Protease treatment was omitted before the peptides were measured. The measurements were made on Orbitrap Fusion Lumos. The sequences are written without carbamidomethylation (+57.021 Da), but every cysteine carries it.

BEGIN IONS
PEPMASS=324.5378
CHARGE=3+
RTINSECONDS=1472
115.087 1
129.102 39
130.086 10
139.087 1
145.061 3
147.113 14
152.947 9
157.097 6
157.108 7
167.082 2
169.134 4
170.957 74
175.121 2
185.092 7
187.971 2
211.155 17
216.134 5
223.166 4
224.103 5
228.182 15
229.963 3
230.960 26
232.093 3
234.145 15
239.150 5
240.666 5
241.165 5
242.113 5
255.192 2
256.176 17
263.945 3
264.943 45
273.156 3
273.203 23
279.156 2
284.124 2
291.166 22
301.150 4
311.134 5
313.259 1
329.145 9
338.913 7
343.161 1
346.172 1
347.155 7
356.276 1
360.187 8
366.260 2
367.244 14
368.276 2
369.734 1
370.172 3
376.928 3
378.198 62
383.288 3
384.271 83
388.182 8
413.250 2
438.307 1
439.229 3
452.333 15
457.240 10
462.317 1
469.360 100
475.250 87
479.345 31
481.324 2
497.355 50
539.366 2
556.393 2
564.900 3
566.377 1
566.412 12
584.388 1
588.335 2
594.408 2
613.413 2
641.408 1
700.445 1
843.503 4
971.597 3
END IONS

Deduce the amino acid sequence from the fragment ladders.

The 3+ precursor ion, m/z 324.5378, has neutral mass 970.592 Da.

Start at 19.018 (water plus a proton) and follow the y series from the C-terminus:
y1 147.113: +128.095 = K
y2 234.145: +87.032 = S
y3 291.166: +57.021 = G
y4 378.198: +87.032 = S
y5 475.250: +97.052 = P
y6 588.335: +113.085 = L/I
Subtract the last y ion from the whole peptide (MH+): 383.26 = an unresolved gap

In the b series, reading runs from the N-terminus and begins at a proton (1.007):
b2 256.176: +255.169 = a gap, perhaps R + V
b3 384.271: +128.095 = K
b4 497.355: +113.084 = L/I
b5 594.408: +97.053 = P

Together the steps give (255.169 Da)KLPSGSK, with each open stretch written as its mass. L = Leu or Ile.

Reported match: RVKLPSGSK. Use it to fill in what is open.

255.169 Da is RV, whose residues add up to 255.170.
Total: 970.592 Da calculated, 970.592 Da from the precursor.

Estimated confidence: firm, 99%
Marked peaks:
* 147.113 = y1 +K
* 234.145 = y2 +S
* 291.166 = y3 +G
* 378.198 = y4 +S
* 475.250 = y5 +P
* 588.335 = y6 +L
* 256.176 = b2 +RV
* 384.271 = b3 +K
* 497.355 = b4 +L
* 594.408 = b5 +P
* 369.734 = b7++ +SG
* 413.250 = b8++ +S
* 129.102 = y1-H2O
* 130.086 = y1-NH3
* 216.134 = y2-H2O
* 273.156 = y3-H2O
* 360.187 = y4-H2O
* 457.240 = y5-H2O
* 239.150 = b2-NH3
* 366.260 = b3-H2O
* 367.244 = b3-NH3
* 479.345 = b4-H2O
* 240.666 = b4-NH3++
* 228.182 = a2
* 356.276 = a3
* 469.360 = a4
* 566.412 = a5
* 971.597 = parent
* 145.061 = internal SG
* 157.097 = internal PS-CO
* 167.082 = internal PS-H2O
* 185.092 = internal PS
* 224.103 = internal PSG-H2O
* 232.093 = internal SGS
* 242.113 = internal PSG
* 329.145 = internal PSGS
* 438.307 = internal VKLP